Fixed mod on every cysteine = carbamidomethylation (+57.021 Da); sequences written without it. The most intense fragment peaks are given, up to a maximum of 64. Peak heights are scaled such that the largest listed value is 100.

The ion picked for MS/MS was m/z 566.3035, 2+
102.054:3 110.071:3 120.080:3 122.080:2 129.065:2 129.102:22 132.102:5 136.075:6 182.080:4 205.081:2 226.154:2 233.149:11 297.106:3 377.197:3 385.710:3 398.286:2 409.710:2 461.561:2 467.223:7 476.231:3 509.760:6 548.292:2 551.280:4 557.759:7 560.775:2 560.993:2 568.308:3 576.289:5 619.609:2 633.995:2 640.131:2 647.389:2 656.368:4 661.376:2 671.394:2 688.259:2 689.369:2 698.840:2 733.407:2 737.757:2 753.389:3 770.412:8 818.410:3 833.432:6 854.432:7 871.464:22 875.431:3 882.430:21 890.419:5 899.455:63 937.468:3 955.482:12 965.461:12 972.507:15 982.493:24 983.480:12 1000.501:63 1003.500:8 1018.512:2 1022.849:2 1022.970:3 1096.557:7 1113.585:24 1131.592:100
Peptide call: KLREENETL
Assignment confidence: 99%
PTMs: none; Share of listed intensity explained: 66%; Protein match: Microtubule cross-linking factor 3 (MTCL3, Q5TF21); Protein positions: 358-366
Labelled peaks: 102.05 = imm(E), 132.10 = y1+, 233.15 = y2+, 377.20 = b6-NH3++, 385.71 = b6++, 398.29 = b3+, 476.23 = y4+, 656.37 = b5+, 753.39 = b6-NH3+, 770.41 = b6+, 871.46 = a7+, 882.43 = b7-NH3+, 890.42 = y7+, 899.46 = b7+, 972.51 = a8+, 982.49 = b8-H2O+, 983.48 = b8-NH3+, 1000.50 = b8+, 1003.50 = y8+, 1131.59 = parent+

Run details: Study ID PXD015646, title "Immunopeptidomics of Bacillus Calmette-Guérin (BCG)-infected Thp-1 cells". Recorded for this sample: organism: Homo sapiens infected with Mycobacterium bovis BCG; strain: THP-1; material: macrophage-like cells (PMA-differentiated); treatment: infection with BCG-GFP; extract: HLA class I-bound peptides (W6/32 immunoprecipitation); fraction: pooled odd HPLC fractions. Proteolytic digestion was not part of the sample preparation. Instrument: Orbitrap Fusion Lumos.